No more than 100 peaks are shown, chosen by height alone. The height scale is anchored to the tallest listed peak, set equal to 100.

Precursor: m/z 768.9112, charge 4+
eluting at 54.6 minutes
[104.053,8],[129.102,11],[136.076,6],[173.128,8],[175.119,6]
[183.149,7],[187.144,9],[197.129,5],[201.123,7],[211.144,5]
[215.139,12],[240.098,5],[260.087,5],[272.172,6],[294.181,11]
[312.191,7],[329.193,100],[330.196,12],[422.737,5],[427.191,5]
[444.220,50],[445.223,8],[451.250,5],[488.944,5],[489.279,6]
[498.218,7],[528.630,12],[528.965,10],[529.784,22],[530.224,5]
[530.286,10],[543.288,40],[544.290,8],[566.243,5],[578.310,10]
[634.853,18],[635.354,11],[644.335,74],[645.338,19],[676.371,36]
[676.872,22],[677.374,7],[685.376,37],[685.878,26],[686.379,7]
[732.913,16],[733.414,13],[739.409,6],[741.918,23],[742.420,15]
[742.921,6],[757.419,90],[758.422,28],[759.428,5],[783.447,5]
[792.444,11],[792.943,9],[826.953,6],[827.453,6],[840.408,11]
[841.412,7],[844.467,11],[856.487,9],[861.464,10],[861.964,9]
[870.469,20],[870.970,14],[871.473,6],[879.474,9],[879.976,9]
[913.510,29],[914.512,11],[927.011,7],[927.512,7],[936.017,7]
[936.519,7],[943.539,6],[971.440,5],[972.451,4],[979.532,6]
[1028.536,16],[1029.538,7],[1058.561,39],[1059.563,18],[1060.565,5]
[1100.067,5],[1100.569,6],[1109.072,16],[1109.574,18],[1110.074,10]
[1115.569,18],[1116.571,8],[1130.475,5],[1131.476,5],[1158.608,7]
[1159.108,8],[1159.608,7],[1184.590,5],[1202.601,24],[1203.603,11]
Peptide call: KYRIPADVDPLTITSSLSSDGVLTVN(+0.98)GPR (99%)
Molecular formula: C134H222N36O46
Calculated monoisotopic mass: 3071.6139 Da
Mass error: +0.6 ppm
Intensity explained: 92%
Protein: Alpha-crystallin B chain (CRYAB, P02511)
Residues: 121-149
Taxon: Homo sapiens
Precursor neutral mass: 3071.616 Da
Ion assignments: {"175.119": "y1", "272.172": "y2", "329.193": "y3", "444.220": "y4", "543.288": "y5", "644.335": "y6", "757.419": "y7", "856.487": "y8", "913.510": "y9", "1028.536": "y10", "1115.569": "y11", "1202.601": "y12", "844.467": "b7", "422.737": "b7^2", "943.539": "b8", "1058.561": "b9", "529.784": "b9^2", "578.310": "b10^2", "634.853": "b11^2", "685.376": "b12^2", "741.918": "b13^2", "792.444": "b14^2", "528.630": "b14^3", "879.474": "b16^2", "936.017": "b17^2", "979.532": "b18^2", "1109.072": "b21^2", "1158.608": "b22^2", "427.191": "y4-NH3", "739.409": "y7-H2O", "1184.590": "y12-H2O", "676.371": "b12-H2O^2", "732.913": "b13-H2O^2", "826.953": "b15-H2O^2", "870.469": "b16-H2O^2", "927.011": "b17-H2O^2", "1100.067": "b21-H2O^2", "173.128": "int SL-CO", "183.149": "int IP-CO", "187.144": "int LT-CO", "197.129": "int LT-H2O", "201.123": "int SL", "211.144": "int IP", "215.139": "int LT", "260.087": "int SDG", "294.181": "int PLT-H2O", "312.191": "int PLT", "498.218": "int PADVD", "136.076": "imm(Y)", "330.196": "y3 iso1", "445.223": "y4 iso1", "528.965": "b14^3 iso1", "530.286": "b9^2 iso1", "544.290": "y5 iso1", "635.354": "b11^2 iso1", "645.338": "y6 iso1", "676.872": "b12-H2O^2 iso1", "677.374": "b12-H2O^2 iso2", "685.878": "b12^2 iso1", "686.379": "b12^2 iso2", "733.414": "b13-H2O^2 iso1", "742.420": "b13^2 iso1", "742.921": "b13^2 iso2", "758.422": "y7 iso1", "759.428": "y7 iso2", "792.943": "b14^2 iso1", "827.453": "b15-H2O^2 iso1", "870.970": "b16-H2O^2 iso1", "871.473": "b16-H2O^2 iso2", "879.976": "b16^2 iso1", "914.512": "y9 iso1", "927.512": "b17-H2O^2 iso1", "936.519": "b17^2 iso1", "1029.538": "y10 iso1", "1059.563": "b9 iso1", "1060.565": "b9 iso2", "1100.569": "b21-H2O^2 iso1", "1109.574": "b21^2 iso1", "1110.074": "b21^2 iso2", "1116.571": "y11 iso1", "1159.108": "b22^2 iso1", "1159.608": "b22^2 iso2", "1203.603": "y12 iso1"}

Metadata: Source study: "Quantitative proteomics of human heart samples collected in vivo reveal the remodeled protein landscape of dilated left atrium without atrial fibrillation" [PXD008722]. Organism(s): Homo sapiens. Recorded for this sample: material: right atrium biopsy; clinical group: mitral valve regurgitation; fraction: 4. Digestion: trypsin. Instrument: Q Exactive; fragmentation: HCD.